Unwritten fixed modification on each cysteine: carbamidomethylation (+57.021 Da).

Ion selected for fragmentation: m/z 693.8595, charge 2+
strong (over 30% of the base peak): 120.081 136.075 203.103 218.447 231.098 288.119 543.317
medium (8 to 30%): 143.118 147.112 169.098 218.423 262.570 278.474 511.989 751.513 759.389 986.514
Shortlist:
* TEGLNITDPALDK (99%)
Elemental formula: C59H99N15O23
Calculated mass: 1385.7038 Da
From protein: RuvB-like helicase 1 (rvb1, Q4WPW8)
Protein's organism: Aspergillus fumigatus
Stretches of unproven order: T1-E2, N5-I6, T7-D8, P9-D12
Peak assignments:
- y5, 543.317
- b3, 288.119
- a2, 203.103
- b2, 231.098
- y7, 759.389
- y9, 986.514
- internal-PA, 169.098
- y1, 147.112

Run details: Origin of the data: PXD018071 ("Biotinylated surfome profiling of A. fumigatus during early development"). The sample material stems from Aspergillus fumigatus CEA10. Experimental condition: strain: CEA10; extract: SDS buffer extract. Proteolytic enzyme: trypsin. Data acquired on Q Exactive HF.